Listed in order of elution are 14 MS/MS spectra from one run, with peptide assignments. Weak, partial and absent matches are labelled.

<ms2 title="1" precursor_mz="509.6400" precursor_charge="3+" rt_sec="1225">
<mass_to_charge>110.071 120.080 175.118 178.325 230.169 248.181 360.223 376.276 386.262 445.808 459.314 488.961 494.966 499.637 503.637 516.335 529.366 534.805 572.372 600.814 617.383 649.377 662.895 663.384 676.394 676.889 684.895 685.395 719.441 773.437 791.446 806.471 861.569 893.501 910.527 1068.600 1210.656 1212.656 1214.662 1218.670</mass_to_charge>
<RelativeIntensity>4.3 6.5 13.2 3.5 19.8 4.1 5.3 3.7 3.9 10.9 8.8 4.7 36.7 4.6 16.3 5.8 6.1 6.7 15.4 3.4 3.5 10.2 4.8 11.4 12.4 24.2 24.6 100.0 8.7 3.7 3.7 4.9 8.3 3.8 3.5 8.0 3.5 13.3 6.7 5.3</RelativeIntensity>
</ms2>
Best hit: [+229.1629]-LGGTPPADGK[+229.1629]R
Match probability: 0.60
Identified fragments: y1 = 175.118, cleaved tag = 230.169, p-H2O+++ = 503.637, y3-NH3 = 572.372, b10++ = 676.889

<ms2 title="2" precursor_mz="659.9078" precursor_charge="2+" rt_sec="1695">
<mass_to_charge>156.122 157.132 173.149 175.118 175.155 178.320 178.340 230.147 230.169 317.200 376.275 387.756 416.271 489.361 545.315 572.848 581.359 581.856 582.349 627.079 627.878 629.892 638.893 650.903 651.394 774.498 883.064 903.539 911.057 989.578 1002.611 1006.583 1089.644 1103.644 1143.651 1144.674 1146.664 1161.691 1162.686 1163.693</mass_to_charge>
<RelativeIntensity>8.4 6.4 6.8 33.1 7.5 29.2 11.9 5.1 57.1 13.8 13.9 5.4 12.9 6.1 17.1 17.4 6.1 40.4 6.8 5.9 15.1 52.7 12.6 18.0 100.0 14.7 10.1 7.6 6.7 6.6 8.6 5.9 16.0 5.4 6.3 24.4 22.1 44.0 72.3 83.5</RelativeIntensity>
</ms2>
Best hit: [+229.1629]-SVELK[+229.1629]ER
Match probability: 0.80
Identified fragments: y1 = 175.118, cleaved tag = 230.169, b1 = 317.200, y4++ = 387.756, b2 = 416.271, b3 = 545.315, b6++ = 572.848, p-H2O++ = 650.903, p-NH3++ = 651.394, y4 = 774.498, y5 = 903.539, y6 = 1002.611

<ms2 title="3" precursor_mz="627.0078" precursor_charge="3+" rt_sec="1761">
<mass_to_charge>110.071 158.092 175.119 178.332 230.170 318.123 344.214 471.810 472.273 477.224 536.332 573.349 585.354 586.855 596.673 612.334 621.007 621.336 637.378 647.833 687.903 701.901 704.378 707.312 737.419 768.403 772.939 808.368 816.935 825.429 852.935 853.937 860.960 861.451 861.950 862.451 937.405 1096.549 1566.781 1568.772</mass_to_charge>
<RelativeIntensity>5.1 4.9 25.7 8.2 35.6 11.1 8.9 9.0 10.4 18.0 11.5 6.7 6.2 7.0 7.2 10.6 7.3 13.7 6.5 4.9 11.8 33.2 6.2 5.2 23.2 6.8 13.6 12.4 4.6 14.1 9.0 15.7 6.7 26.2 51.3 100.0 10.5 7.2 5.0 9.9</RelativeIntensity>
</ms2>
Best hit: [+229.1629]-NQLK[+229.1629]ETTEAAC[+57.0215]R
Match probability: 0.99
Calculated mass: 1878.0035 Da
Precursor mass error: -1.0 ppm
From protein: Glutathione S-transferase kappa 1 (GSTK1, Q9Y2Q3)
Identified fragments: y1-NH3 = 158.092, y1 = 175.119, cleaved tag = 230.170, y2-NH3 = 318.123, b1 = 344.214, b4++ = 471.810, b2 = 472.273, y4 = 477.224, b5++ = 536.332, b3 = 585.354, b6++ = 586.855, p-H2O+++ = 621.007, p-NH3+++ = 621.336, b7++ = 637.378, y9++ = 647.833, b8++ = 701.901, y10++ = 704.378, y6 = 707.312, b9++ = 737.419, y11++ = 768.403, b10++ = 772.939, y7 = 808.368, y8 = 937.405

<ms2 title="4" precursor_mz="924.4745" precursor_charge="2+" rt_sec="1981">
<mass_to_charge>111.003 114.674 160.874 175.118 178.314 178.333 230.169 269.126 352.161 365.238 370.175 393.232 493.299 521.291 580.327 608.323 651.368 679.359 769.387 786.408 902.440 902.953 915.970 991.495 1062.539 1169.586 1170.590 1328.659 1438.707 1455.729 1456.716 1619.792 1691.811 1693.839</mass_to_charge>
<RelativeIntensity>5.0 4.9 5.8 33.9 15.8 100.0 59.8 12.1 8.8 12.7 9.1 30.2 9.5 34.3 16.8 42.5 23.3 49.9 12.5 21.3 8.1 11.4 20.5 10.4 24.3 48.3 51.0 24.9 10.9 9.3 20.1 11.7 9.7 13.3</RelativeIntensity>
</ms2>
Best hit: [+229.1629]-YQSAPSQAPGNTIER
Match probability: 0.99
Calculated mass: 1846.9376 Da
Precursor mass error: -1.7 ppm
From protein: Spermatogenesis-associated serine-rich protein 2 (SPATS2, Q86XZ4)
Identified fragments: y1 = 175.118, cleaved tag = 230.169, int. PGN = 269.126, a1 = 365.238, b1 = 393.232, a2 = 493.299, b2 = 521.291, a3 = 580.327, b3 = 608.323, a4 = 651.368, b4 = 679.359, y7-NH3 = 769.387, y7 = 786.408, b7 = 991.495, b8 = 1062.539, y11 = 1169.586, y11 13C = 1170.590

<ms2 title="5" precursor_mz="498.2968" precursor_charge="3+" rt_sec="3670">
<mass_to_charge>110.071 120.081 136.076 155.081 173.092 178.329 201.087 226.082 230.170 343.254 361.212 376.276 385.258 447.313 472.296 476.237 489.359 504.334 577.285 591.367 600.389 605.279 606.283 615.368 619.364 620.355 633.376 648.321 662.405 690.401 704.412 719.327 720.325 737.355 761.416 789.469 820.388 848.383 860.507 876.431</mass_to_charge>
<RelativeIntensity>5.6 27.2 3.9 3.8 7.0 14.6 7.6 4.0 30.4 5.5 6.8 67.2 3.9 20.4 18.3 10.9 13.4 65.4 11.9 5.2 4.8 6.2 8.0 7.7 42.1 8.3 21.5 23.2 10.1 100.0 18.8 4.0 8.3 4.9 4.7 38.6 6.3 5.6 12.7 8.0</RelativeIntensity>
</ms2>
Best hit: [+229.1629]-IEFAVAEGAK[+229.1629]
Match probability: 0.99
Calculated mass: 1491.8703 Da
Precursor mass error: -1.1 ppm
From protein: Serine/threonine-protein kinase N2 (PKN2, Q16513)
Identified fragments: imm(F) = 120.081, int. AE-CO = 173.092, int. AE = 201.087, cleaved tag = 230.170, b1 = 343.254, y1 = 376.276, y2 = 447.313, b2 = 472.296, y3 = 504.334, a3 = 591.367, y4-H2O = 615.368, b3 = 619.364, y4 = 633.376, a4 = 662.405, b4 = 690.401, y5 = 704.412, b5 = 789.469, b6 = 860.507

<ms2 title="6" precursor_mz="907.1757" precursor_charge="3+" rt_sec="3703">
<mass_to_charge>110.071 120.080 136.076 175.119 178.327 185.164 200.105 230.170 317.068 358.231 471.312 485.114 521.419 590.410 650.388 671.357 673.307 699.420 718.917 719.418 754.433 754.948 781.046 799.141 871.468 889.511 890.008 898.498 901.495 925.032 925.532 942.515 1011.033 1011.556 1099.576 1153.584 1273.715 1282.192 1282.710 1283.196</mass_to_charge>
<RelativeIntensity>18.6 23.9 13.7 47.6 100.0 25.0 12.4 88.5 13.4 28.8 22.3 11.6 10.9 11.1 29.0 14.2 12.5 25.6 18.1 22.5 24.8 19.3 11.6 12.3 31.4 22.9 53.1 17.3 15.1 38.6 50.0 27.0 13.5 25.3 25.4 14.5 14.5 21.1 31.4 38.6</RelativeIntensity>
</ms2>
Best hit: [+229.1629]-QIIDQDK[+229.1629]HALLDVTPNAVDR
Match probability: 0.99
Calculated mass: 2718.5070 Da
Precursor mass error: -0.6 ppm
From protein: Tight junction protein 1 (TJP1, Q07157)
Identified fragments: imm(H) = 110.071, y1 = 175.119, cleaved tag = 230.170, b1 = 358.231, b2 = 471.312, b7++ = 650.388, y6 = 671.357, b4 = 699.420, b8++ = 718.917, b8++ 13C = 719.418, b9++ = 754.433, y8 = 871.468, y14++ = 889.511, p-NH3+++ = 901.495, b12++ = 925.032, b12++ 13C = 925.532, b6 = 942.515, y16++ = 1011.033, y10 = 1099.576

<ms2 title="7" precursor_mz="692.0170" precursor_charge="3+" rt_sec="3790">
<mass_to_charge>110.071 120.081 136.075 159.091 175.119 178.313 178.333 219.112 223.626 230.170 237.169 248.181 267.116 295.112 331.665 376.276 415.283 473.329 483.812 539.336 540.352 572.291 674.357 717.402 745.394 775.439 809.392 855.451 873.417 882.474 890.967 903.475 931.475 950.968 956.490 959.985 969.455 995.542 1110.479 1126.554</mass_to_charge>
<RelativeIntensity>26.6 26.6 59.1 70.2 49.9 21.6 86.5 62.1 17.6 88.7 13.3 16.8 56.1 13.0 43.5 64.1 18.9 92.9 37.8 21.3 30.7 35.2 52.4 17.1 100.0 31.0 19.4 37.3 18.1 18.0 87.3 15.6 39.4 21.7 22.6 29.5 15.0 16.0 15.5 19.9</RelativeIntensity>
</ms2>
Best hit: [+229.1629]-LDSEAWPGVLDSERDR
Match probability: 0.90
Calculated mass: 2073.0330 Da
Precursor mass error: -1.8 ppm
From protein: Protein KIBRA (WWC1, Q8IX03)
Identified fragments: imm(W) = 159.091, y1 = 175.119, y3++ = 223.626, cleaved tag = 230.170, y5++ = 331.665, y10++ = 572.291, b4 = 674.357, a5 = 717.402, b5 = 745.394, y7-NH3 = 873.417, a6 = 903.475, b6 = 931.475, y10-NH3 = 1126.554

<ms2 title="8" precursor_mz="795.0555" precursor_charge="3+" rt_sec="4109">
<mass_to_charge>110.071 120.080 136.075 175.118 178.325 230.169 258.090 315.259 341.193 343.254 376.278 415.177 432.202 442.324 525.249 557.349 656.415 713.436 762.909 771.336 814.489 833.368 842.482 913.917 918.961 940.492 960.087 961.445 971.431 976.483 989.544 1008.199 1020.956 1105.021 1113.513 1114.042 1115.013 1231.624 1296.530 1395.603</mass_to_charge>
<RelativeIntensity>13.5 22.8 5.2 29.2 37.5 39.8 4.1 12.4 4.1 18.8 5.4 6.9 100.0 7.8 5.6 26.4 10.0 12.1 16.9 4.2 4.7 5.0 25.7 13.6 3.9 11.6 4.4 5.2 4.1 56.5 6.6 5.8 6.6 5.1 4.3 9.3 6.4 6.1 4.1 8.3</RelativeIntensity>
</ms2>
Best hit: [+229.1629]-LVDVGEFSEEAQFRDPC[+57.0215]R
Match probability: 0.99
Calculated mass: 2382.1477 Da
Precursor mass error: -1.3 ppm
From protein: DNA polymerase epsilon catalytic subunit A (POLE, Q07864)
Identified fragments: imm(F) = 120.080, y1 = 175.118, cleaved tag = 230.169, int. PC[+57.0215] = 258.090, a1 = 315.259, b1 = 343.254, y3-NH3 = 415.177, y3 = 432.202, b2 = 442.324, y8++ = 525.249, b3 = 557.349, b4 = 656.415, b5 = 713.436, y12++ = 771.336, a6 = 814.489, y6-NH3 = 833.368, b6 = 842.482, y15++ = 913.917, b14++ = 918.961, y7-NH3 = 961.445, y16++ = 971.431, b15++ = 976.483, b7 = 989.544, y17++ = 1020.956, b17++ = 1105.021

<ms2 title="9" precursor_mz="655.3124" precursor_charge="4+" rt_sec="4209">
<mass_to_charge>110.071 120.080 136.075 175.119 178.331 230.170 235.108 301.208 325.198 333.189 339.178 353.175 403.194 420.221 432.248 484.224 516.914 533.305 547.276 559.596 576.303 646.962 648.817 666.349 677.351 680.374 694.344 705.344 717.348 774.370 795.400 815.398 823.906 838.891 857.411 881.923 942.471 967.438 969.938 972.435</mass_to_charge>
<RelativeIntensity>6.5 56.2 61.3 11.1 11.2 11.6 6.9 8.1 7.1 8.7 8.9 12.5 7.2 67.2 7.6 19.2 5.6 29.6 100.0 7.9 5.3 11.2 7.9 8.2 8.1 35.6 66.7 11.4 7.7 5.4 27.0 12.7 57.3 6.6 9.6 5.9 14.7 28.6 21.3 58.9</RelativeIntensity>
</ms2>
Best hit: [+229.1629]-AMDFYDPARHNEFDFISGTR
Match probability: 0.99
Calculated mass: 2617.2223 Da
Precursor mass error: -0.7 ppm
From protein: Bifunctional 3'-phosphoadenosine 5'-phosphosulfate synthase 2 (PAPSS2, O95340)
Identified fragments: imm(H) = 110.071, imm(F) = 120.080, imm(Y) = 136.075, y1 = 175.119, cleaved tag = 230.170, b1 = 301.208, int. PAR = 325.198, y3 = 333.189, y4-NH3 = 403.194, y4 = 420.221, b2 = 432.248, y5 = 533.305, b3 = 547.276, b12+++ = 559.596, int. PARHN = 576.303, b14+++ = 646.962, b9++ = 648.817, a4 = 666.349, y6 = 680.374, b4 = 694.344, int. PARHNE = 705.344, b10++ = 717.348, b11++ = 774.370, y7 = 795.400, y14-NH3++ = 815.398, y14++ = 823.906, b12++ = 838.891, b5 = 857.411, y8 = 942.471, b14++ = 969.938, b6 = 972.435

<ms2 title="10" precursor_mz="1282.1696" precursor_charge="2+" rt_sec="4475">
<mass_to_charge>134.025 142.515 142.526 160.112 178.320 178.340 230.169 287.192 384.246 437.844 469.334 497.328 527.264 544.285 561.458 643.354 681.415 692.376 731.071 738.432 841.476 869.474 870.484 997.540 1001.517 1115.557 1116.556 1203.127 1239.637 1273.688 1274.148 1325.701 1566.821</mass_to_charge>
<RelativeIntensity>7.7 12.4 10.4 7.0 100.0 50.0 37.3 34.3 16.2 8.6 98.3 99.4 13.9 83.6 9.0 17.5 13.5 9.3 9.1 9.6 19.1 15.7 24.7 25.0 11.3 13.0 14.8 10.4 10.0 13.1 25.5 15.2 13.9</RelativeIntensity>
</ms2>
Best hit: [+229.1629]-GPIPSGMQGPSPINMGAVVPQGSR
Match probability: 0.99
Calculated mass: 2562.3250 Da
Precursor mass error: -0.1 ppm
From protein: Cleavage stimulation factor subunit 2 (CSTF2, P33240)
Identified fragments: cleaved tag = 230.169, b1 = 287.192, b2 = 384.246, a3 = 469.334, b3 = 497.328, y5-NH3 = 527.264, y5 = 544.285, y6 = 643.354, b5 = 681.415, b6 = 738.432, a7 = 841.476, b7 = 869.474, y9 = 870.484, b8 = 997.540, y10 = 1001.517, y11 = 1115.557, y11 13C = 1116.556, y13 = 1325.701, y16 = 1566.821

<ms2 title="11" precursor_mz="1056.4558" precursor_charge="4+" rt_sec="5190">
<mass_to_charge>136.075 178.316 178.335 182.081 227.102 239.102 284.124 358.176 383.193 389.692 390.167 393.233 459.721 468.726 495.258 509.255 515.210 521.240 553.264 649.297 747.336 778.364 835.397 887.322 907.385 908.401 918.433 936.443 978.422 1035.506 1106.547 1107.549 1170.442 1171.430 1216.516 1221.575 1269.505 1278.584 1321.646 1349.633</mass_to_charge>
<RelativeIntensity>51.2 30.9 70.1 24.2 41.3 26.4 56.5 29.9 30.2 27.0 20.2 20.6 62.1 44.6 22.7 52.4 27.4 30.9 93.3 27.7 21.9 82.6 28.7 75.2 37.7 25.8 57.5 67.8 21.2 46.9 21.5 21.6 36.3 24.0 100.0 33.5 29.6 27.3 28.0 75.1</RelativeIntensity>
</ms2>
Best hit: [+229.1629]-YC[+57.0215]PQGTVADGAPSGTGDC[+57.0215]PDPGEVPEYPPYYQEEAGY
Match probability: 0.90
Calculated mass: 4221.7935 Da
Precursor mass error: +0.1 ppm
From protein: Calponin-2 (CNN2, Q99439)
Identified fragments: imm(Y) = 136.075, y1 = 182.081, int. PE = 227.102, y2 = 239.102, int. PGE = 284.124, int. YPP = 358.176, int. PGEV = 383.193, int. PEY = 390.167, b1 = 393.233, int. PSGTGD = 515.210, int. YPPY = 521.240, b2 = 553.264, int. PPYYQ = 649.297, int. PEYPPY = 747.336, b5 = 835.397, b6-H2O = 918.433, b6 = 936.443, b7 = 1035.506, b8 = 1106.547, b8 13C = 1107.549, y10 = 1216.516, b9 = 1221.575, a11 = 1321.646, b11 = 1349.633

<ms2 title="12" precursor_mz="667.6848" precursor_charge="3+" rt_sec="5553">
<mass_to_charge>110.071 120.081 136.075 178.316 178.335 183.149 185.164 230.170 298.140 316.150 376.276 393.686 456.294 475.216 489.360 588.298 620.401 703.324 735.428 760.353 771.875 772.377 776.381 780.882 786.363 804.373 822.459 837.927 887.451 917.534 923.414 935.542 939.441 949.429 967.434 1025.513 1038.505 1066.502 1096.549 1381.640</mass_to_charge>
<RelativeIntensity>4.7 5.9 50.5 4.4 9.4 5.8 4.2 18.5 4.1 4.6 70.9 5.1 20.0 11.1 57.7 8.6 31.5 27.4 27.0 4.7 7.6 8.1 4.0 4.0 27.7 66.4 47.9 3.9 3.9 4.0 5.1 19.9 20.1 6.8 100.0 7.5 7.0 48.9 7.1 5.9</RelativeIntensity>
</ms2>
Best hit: [+229.1629]-GWDDTYVLSDMLK[+229.1629]
Match probability: 0.99
Calculated mass: 2000.0331 Da
Precursor mass error: -0.2 ppm
From protein: eEF1A lysine and N-terminal methyltransferase (METTL13, Q8N6R0)
Identified fragments: imm(Y) = 136.075, cleaved tag = 230.170, int. LSD-H2O = 298.140, int. LSD = 316.150, y1 = 376.276, y2 = 489.360, b3 = 588.298, y3 = 620.401, b4 = 703.324, y4 = 735.428, a5 = 776.381, b5-H2O = 786.363, b5 = 804.373, y5 = 822.459, y6-H2O = 917.534, y6 = 935.542, a6 = 939.441, b6-H2O = 949.429, b6 = 967.434, a7 = 1038.505, b7 = 1066.502, b10 = 1381.640

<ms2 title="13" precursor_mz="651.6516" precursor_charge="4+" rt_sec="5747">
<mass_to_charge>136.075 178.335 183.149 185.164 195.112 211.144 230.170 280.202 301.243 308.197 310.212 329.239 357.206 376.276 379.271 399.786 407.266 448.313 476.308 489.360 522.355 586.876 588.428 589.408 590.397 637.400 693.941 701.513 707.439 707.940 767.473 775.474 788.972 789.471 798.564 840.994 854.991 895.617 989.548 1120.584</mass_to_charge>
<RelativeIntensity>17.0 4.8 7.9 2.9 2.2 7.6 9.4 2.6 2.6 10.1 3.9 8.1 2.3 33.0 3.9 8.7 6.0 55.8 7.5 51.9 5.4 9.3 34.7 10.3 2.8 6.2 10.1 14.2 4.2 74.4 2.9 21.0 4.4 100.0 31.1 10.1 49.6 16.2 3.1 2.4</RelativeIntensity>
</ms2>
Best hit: [+229.1629]-VFLPK[+229.1629]EELYMPPLVIK[+229.1629]
Match probability: 0.99
Calculated mass: 2602.5781 Da
Precursor mass error: -0.3 ppm
From protein: Myoferlin (MYOF, Q9NZM1)
Identified fragments: imm(Y) = 136.075, int. LP-CO = 183.149, int. PP = 195.112, int. LP = 211.144, cleaved tag = 230.170, a1 = 301.243, int. PPL = 308.197, int. PLV = 310.212, b1 = 329.239, y1 = 376.276, y5++ = 399.786, int. PPLV = 407.266, y6++ = 448.313, b2 = 476.308, y2 = 489.360, b5++ = 522.355, b6++ = 586.876, y3 = 588.428, y4 = 701.513, b8++ = 707.940, b9++ = 789.471, y5 = 798.564, b10++ = 854.991, y6 = 895.617, int. PK[+229.1629]EELY = 989.548

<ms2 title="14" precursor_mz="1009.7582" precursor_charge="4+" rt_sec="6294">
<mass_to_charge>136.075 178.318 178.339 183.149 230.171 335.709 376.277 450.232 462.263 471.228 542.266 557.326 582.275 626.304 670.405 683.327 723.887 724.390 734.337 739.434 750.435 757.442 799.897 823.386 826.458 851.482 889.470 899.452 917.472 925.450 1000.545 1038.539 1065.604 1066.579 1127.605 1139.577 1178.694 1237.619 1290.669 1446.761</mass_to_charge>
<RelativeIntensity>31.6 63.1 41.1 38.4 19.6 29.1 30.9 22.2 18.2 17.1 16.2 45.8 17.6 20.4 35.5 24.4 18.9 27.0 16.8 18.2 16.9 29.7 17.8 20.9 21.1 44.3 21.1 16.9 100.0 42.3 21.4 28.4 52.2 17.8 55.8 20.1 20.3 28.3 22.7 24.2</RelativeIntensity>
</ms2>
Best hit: [+229.1629]-AQQISC[+57.0215]PLYLC[+57.0215]PMLEALEEGGPPLTLGLEGEHQR
Match probability: 0.90
Calculated mass: 4035.0107 Da
Precursor mass error: -1.7 ppm
From protein: Folylpolyglutamate synthase, mitochondrial (FPGS, Q05932)
Identified fragments: imm(Y) = 136.075, cleaved tag = 230.171, int. PMLE = 471.228, int. PMLEA = 542.266, b3 = 557.326, y5 = 626.304, b4 = 670.405, y13++ = 723.887, y13++ 13C = 724.390, b5-H2O = 739.434, b5 = 757.442, a6 = 889.470, b6-H2O = 899.452, b6 = 917.472, y8 = 925.450, y9 = 1038.539, b8 = 1127.605, y10 = 1139.577, b9 = 1290.669, y13 = 1446.761

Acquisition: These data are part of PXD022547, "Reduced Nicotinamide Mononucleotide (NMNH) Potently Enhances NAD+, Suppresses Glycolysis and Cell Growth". Sample origin: Homo sapiens. Proteins extracted in 8 M urea, reduced, alkylated, trypsin digested 14 h, TMT sixplex labelled, pooled, desalted, HPLC fractionated; nano-LC-MS/MS on Orbitrap Fusion Lumos in data-dependent acquisition. Experimental condition: material: cultured cells. The protein sample was treated with trypsin for digestion. The spectra come from Orbitrap Fusion Lumos, and fragmentation was by HCD.